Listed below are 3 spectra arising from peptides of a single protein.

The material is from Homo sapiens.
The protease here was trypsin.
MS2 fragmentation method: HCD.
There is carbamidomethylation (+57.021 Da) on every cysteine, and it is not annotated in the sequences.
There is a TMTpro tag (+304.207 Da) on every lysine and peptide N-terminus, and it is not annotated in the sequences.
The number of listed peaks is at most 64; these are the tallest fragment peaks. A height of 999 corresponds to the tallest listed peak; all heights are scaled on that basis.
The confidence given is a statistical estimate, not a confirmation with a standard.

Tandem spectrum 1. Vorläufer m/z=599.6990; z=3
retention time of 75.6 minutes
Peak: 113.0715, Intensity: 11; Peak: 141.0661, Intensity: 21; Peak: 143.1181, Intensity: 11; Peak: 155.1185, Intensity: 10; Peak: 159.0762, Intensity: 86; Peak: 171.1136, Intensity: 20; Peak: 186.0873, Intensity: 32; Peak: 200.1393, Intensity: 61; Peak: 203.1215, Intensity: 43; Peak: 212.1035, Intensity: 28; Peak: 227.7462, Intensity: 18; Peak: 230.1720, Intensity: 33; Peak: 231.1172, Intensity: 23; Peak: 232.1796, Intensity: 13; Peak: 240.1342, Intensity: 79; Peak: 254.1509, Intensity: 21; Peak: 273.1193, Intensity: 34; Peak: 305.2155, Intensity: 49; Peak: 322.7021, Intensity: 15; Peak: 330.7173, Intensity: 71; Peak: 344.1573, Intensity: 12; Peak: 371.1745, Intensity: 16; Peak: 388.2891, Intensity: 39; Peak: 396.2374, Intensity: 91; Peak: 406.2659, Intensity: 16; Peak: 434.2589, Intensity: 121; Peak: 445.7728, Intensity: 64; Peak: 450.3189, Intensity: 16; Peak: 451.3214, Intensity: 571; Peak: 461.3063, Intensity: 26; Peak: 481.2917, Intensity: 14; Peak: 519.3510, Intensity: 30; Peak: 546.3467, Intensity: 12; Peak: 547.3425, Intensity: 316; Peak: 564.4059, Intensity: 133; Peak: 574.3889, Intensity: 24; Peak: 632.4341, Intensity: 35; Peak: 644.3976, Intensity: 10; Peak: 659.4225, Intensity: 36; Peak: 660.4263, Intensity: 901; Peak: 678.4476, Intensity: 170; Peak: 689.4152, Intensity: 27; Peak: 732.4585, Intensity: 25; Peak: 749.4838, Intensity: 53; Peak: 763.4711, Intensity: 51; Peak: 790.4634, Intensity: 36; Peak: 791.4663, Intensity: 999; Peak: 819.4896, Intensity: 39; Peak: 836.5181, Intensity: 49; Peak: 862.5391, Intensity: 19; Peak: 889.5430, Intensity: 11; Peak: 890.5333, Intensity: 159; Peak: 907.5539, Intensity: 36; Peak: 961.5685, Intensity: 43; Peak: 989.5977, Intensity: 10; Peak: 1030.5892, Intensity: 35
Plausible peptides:
1) EILMVASANIK - confident
Labelled peaks: 141.0661 [AS-H2O internal]; 143.1181 [VA-CO internal]; 159.0762 [AS internal]; 171.1136 [VA internal]; 186.0873 [AN internal]; 203.1215 [MV-CO internal]; 231.1172 [MV internal]; 273.1193 [SAN internal]; 305.2155 [intact tag]; 344.1573 [ASAN internal]; 406.2659 [a1+]; 434.2589 [b1+]; 445.7728 [y6-NH3++]; 451.3214 [y1+]; 519.3510 [a2+]; 547.3425 [b2+]; 564.4059 [y2+]; 632.4341 [a3+]; 660.4263 [b3+]; 678.4476 [y3+]; 732.4585 [y4-NH3+]; 749.4838 [y4+]; 763.4711 [a4+]; 791.4663 [b4+]; 819.4896 [y5-NH3+]; 836.5181 [y5+]; 862.5391 [a5+]; 889.5430 [y6-H2O+]; 890.5333 [b5+]; 907.5539 [y6+]; 961.5685 [b6+]; 989.5977 [y7-NH3+]; 1030.5892 [b7-H2O+]

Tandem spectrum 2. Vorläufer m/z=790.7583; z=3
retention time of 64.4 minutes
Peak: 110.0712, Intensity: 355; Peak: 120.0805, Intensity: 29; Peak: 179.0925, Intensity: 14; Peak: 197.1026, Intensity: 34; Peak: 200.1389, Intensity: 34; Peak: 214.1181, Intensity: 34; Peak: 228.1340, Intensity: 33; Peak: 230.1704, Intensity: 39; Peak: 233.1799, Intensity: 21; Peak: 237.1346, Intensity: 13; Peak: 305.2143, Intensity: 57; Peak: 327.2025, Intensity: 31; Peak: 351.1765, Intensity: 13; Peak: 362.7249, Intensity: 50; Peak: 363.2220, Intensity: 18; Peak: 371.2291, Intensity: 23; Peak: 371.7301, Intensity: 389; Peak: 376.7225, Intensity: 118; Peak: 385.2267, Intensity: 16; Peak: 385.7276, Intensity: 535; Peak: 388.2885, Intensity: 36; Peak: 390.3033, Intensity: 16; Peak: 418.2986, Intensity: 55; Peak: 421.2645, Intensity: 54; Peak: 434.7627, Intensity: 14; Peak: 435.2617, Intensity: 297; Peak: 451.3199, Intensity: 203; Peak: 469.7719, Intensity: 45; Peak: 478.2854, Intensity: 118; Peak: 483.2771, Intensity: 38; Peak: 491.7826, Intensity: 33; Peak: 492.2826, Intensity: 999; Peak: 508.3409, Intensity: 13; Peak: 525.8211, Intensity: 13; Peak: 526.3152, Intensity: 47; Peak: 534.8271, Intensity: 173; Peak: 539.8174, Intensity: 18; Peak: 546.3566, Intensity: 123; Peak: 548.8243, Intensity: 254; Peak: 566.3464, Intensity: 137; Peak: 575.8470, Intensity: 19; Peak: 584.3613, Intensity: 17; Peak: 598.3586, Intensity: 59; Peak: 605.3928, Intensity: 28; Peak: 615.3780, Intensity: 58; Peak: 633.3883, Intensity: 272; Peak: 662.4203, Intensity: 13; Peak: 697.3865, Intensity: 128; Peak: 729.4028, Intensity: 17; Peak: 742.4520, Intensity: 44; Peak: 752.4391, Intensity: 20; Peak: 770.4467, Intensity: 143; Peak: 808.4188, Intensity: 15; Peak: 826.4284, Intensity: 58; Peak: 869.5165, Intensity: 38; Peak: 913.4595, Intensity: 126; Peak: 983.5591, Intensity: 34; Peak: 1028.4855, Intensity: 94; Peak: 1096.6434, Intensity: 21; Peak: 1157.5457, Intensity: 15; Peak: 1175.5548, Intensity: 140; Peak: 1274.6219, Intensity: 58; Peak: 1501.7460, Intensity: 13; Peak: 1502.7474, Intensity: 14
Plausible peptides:
1) LQSHVNIVFDSEMDK - confident
Labelled peaks: 110.0712 [imm(H)]; 120.0805 [imm(F)]; 200.1389 [NI-CO internal]; 214.1181 [VN internal]; 228.1340 [NI internal]; 237.1346 [HV internal]; 305.2143 [intact tag]; 327.2025 [VNI internal]; 351.1765 [HVN internal]; 376.7225 [b4-H2O++]; 385.7276 [b4++]; 390.3033 [a1+]; 418.2986 [b1+]; 435.2617 [b5++]; 451.3199 [y1+]; 483.2771 [b6-H2O++]; 492.2826 [b6++]; 539.8174 [b7-H2O++]; 546.3566 [b2+]; 548.8243 [b7++]; 566.3464 [y2+]; 598.3586 [b8++]; 605.3928 [a3+]; 615.3780 [b3-H2O+]; 633.3883 [b3+]; 697.3865 [y3+]; 729.4028 [b10++]; 742.4520 [a4+]; 752.4391 [b4-H2O+]; 770.4467 [b4+]; 808.4188 [y4-H2O+]; 826.4284 [y4+]; 869.5165 [b5+]; 913.4595 [y5+]; 983.5591 [b6+]; 1028.4855 [y6+]; 1096.6434 [b7+]; 1157.5457 [y7-H2O+]; 1175.5548 [y7+]; 1274.6219 [y8+]; 1501.7460 [y10+]; 1502.7474 [y10+ isotope]

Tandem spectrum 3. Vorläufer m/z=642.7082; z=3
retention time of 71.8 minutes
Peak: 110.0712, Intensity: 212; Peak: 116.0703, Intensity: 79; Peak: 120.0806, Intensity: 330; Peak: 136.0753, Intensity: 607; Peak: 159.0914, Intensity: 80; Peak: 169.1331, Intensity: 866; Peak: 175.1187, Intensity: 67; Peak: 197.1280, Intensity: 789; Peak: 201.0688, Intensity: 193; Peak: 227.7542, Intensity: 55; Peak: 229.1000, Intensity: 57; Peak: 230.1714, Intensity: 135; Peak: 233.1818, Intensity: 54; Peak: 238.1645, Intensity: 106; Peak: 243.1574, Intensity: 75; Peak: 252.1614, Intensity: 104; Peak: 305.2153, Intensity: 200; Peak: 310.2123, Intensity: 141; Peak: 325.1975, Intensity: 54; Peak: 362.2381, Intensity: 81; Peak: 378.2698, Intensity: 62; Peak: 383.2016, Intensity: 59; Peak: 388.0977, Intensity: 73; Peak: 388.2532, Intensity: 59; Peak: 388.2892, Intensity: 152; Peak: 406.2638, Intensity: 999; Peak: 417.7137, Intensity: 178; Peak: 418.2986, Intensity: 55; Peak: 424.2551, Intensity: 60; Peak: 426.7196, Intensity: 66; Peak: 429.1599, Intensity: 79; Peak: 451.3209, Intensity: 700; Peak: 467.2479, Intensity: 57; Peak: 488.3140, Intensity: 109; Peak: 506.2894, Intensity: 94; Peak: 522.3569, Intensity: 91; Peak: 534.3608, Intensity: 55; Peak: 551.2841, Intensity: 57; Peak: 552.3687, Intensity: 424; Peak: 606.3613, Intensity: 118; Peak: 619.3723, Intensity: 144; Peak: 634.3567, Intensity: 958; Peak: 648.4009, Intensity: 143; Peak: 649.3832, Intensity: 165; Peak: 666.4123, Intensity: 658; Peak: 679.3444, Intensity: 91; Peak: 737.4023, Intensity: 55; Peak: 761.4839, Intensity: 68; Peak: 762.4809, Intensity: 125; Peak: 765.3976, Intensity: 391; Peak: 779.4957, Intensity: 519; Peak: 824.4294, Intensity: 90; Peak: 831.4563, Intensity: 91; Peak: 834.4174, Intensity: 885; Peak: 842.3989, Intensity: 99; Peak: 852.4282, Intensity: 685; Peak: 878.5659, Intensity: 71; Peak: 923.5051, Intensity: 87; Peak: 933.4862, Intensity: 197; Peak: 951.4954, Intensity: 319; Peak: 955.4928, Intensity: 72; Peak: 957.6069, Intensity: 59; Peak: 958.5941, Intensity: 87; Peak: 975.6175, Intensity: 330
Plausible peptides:
1) TPMMSVPVLNTK - confident
Labelled peaks: 169.1331 [VP-CO internal]; 197.1280 [VP internal]; 229.1000 [PM internal]; 305.2153 [intact tag]; 310.2123 [PVL internal]; 325.1975 [y3-NH3++]; 378.2698 [a1+]; 406.2638 [b1+]; 424.2551 [PVLN internal]; 451.3209 [y1+]; 488.3140 [y6++]; 534.3608 [y2-H2O+]; 552.3687 [y2+]; 606.3613 [a3+]; 634.3567 [b3+]; 648.4009 [y3-H2O+]; 649.3832 [y3-NH3+]; 666.4123 [y3+]; 737.4023 [a4+]; 761.4839 [y4-H2O+]; 765.3976 [b4+]; 779.4957 [y4+]; 824.4294 [a5+]; 834.4174 [b5-H2O+]; 852.4282 [b5+]; 878.5659 [y5+]; 923.5051 [a6+]; 933.4862 [b6-H2O+]; 951.4954 [b6+]; 957.6069 [y6-H2O+]; 958.5941 [y6-NH3+]; 975.6175 [y6+]

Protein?
DNA-directed RNA polymerase I subunit RPA1 (POLR1A, O95602).